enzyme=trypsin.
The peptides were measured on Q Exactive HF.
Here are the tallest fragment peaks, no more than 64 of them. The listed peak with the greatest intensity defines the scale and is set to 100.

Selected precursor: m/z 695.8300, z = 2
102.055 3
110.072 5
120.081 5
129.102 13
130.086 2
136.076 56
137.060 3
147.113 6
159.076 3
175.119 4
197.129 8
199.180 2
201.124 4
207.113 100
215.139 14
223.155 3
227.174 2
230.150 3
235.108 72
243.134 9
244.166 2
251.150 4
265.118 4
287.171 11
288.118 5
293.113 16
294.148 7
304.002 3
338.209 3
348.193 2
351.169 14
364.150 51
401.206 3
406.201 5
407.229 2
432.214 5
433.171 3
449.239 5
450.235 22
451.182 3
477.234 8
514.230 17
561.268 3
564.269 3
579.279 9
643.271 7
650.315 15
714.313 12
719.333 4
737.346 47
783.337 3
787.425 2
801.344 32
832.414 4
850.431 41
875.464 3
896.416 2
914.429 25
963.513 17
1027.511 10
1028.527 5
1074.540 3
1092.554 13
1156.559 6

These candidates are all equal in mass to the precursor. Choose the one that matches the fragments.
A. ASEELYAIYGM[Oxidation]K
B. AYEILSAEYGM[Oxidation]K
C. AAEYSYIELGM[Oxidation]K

Choose B, AYEILSAEYGM[Oxidation]K. Match counts for b and y ions: 6 for A, 13 for B and 3 for C.

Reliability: very high, 99%
Assigned peaks: a2 = 207.11; b2 = 235.11; imm(Y) = 136.08; b3 = 364.15; y7-CH4SO = 737.35; y8-CH4SO = 850.43; y7 = 801.34; y8 = 914.43; y4-CH4SO = 450.24; y9-CH4SO = 963.51; y4 = 514.23; YE internal = 293.11; y6-CH4SO = 650.32; EI-CO internal = 215.14; y3 = 351.17; y1-H2O = 129.10; y10-CH4SO = 1092.55; y6 = 714.31; y3-CH4SO = 287.17; y9 = 1027.51; EI internal = 243.13; y5-CH4SO = 579.28; b4 = 477.23; y5 = 643.27; y2 = 294.15; y1 = 147.11; y10 = 1156.56; SAE internal = 288.12; a4 = 449.24; YE-CO internal = 265.12; LS internal = 201.12; LSAE internal = 401.21; imm(E) = 102.06; y2-CH4SO = 230.15; SA internal = 159.08; SAEY internal = 451.18; y7-H2O = 783.34; y1-NH3 = 130.09; y8-H2O = 896.42; IL-CO internal = 199.18; IL internal = 227.17